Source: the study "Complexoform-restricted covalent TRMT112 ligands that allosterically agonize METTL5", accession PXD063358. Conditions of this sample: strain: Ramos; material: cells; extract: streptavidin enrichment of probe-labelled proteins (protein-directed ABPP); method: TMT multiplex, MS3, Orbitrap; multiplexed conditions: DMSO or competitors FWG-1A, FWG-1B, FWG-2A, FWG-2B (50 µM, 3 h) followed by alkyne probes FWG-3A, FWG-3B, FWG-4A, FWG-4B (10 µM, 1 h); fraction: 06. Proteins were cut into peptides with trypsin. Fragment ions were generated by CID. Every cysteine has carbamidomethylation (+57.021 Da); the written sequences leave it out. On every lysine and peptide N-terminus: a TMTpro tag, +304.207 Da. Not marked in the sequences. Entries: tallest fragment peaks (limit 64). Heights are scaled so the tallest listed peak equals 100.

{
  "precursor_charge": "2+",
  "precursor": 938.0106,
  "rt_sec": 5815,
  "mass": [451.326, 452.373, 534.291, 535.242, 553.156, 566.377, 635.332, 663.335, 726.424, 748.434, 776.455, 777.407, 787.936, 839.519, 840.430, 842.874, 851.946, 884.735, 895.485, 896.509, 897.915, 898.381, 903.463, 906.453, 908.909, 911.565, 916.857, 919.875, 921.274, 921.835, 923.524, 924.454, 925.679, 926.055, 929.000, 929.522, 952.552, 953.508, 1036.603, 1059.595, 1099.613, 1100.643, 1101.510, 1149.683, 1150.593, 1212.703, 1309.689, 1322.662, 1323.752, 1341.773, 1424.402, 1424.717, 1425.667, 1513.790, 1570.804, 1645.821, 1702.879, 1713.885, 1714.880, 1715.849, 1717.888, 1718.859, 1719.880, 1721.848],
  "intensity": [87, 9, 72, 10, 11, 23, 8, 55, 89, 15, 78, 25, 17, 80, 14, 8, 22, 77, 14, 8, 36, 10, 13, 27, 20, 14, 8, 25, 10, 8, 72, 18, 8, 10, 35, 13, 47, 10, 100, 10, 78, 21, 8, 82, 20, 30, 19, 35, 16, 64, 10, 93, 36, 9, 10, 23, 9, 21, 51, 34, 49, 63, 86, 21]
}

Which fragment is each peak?
y1 (451.33), y5 (952.55), y6 (1099.61), y7 (1212.70), y8 (1341.77), y10 (1513.79), b3 (534.29), b4 (663.34), b7 (1036.60), b8 (1149.68), b9 (1309.69), b10 (1424.72), y8-H2O (1323.75), a4 (635.33), prec-H2O++ (929.00), prec-NH3++ (929.52)

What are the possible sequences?
GGDEIFLLCDK
Estimated probability: 99%
Other candidates: none

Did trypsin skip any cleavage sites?
None.

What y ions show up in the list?
y1, y5, y6, y7, y8 and y10.

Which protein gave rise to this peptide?
Proto-oncogene c-Rel (REL, Q04864), residues 200 to 210; the same sequence is also encoded elsewhere (other genes: 1).